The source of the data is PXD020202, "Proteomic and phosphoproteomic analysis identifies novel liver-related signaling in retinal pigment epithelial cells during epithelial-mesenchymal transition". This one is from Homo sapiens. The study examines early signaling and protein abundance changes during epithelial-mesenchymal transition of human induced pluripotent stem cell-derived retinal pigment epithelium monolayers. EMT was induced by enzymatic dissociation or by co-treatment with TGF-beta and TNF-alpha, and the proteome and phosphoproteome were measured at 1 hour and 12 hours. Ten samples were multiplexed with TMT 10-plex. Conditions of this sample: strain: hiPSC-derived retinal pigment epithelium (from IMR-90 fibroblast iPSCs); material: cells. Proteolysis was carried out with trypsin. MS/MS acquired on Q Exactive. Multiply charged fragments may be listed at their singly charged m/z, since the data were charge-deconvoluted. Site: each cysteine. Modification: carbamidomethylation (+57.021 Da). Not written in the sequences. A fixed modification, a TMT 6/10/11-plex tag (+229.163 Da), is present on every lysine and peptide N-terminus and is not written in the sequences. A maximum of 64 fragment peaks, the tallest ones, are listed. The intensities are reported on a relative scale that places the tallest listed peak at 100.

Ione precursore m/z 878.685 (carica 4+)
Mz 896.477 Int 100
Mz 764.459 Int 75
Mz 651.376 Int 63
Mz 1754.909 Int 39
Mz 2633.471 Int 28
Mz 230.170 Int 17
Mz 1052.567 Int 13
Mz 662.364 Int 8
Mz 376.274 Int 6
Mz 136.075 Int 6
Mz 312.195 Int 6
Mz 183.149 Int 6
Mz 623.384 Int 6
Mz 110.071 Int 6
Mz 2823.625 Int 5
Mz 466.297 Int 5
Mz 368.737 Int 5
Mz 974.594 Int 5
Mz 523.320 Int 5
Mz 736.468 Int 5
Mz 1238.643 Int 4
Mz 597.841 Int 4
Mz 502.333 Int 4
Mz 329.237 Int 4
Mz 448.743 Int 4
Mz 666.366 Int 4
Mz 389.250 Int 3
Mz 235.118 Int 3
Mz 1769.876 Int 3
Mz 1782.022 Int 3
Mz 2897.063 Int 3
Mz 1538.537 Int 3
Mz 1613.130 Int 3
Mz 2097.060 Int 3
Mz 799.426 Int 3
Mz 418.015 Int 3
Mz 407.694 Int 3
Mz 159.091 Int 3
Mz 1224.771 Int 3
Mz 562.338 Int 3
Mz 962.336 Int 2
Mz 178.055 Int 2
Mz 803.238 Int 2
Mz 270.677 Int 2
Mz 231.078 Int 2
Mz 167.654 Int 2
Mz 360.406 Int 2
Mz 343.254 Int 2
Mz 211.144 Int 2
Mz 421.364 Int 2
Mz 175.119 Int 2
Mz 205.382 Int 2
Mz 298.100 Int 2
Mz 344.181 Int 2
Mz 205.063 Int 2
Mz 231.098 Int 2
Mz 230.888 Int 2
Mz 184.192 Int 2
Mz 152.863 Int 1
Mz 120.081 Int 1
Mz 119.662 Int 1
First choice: VHGQLPLYGM[Oxidation]TIEESEDEWGVPHCLTLR, confident, 99%
Mods: oxidation on M10; Chemical formula: C152[13C]4H240N39[15N]O48S2; Theoretical neutral mass: 3510.7115 Da; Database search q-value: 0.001; Protein match: FERM, ARHGEF and pleckstrin domain-containing protein 1 (FARP1, Q9Y4F1); Protein positions: 801-828; Observed mass: 3510.711 Da; Residues whose order the peaks leave open: P6-L7, Y8-G9, M10-E18, G20-V21, T26-L27
Ions assigned:
Mz 896.477 Int 100 (y7)
Mz 764.459 Int 75 (b5)
Mz 651.376 Int 63 (b4)
Mz 1754.909 Int 39 (?)
Mz 2633.471 Int 28 (?)
Mz 230.170 Int 17 (cleaved tag)
Mz 1052.567 Int 13 (y9)
Mz 662.364 Int 8 (y5)
Mz 376.274 Int 6 (?)
Mz 136.075 Int 6 (Imm-Y)
Mz 312.195 Int 6 (?)
Mz 183.149 Int 6 (int(LP-CO))
Mz 623.384 Int 6 (a4)
Mz 110.071 Int 6 (Imm-H)
Mz 2823.625 Int 5 (?)
Mz 466.297 Int 5 (b2)
Mz 368.737 Int 5 (?)
Mz 974.594 Int 5 (b7)
Mz 523.320 Int 5 (b3)
Mz 736.468 Int 5 (a5)
Mz 1238.643 Int 4 (y10)
Mz 597.841 Int 4 (b9++)
Mz 502.333 Int 4 (y4)
Mz 329.237 Int 4 (b1)
Mz 448.743 Int 4 (y7++)
Mz 666.366 Int 4 (?)
Mz 389.250 Int 3 (y3)
Mz 235.118 Int 3 (int(PH))
Mz 1769.876 Int 3 (?)
Mz 1782.022 Int 3 (?)
Mz 2897.063 Int 3 (?)
Mz 1538.537 Int 3 (?)
Mz 1613.130 Int 3 (?)
Mz 2097.060 Int 3 (?)
Mz 799.426 Int 3 (y6)
Mz 418.015 Int 3 (?)
Mz 407.694 Int 3 (?)
Mz 159.091 Int 3 (Imm-W)
Mz 1224.771 Int 3 (?)
Mz 562.338 Int 3 (?)
Mz 962.336 Int 2 (?)
Mz 178.055 Int 2 (?)
Mz 803.238 Int 2 (?)
Mz 270.677 Int 2 (?)
Mz 231.078 Int 2 (?)
Mz 167.654 Int 2 (?)
Mz 360.406 Int 2 (?)
Mz 343.254 Int 2 (?)
Mz 211.144 Int 2 (int(LP))
Mz 421.364 Int 2 (?)
Mz 175.119 Int 2 (y1)
Mz 205.382 Int 2 (?)
Mz 298.100 Int 2 (?)
Mz 344.181 Int 2 (int(TIE))
Mz 205.063 Int 2 (int(GM[Oxidation]))
Mz 231.098 Int 2 (?)
Mz 230.888 Int 2 (?)
Mz 184.192 Int 2 (?)
Mz 152.863 Int 1 (?)
Mz 120.081 Int 1 (?)
Mz 119.662 Int 1 (?)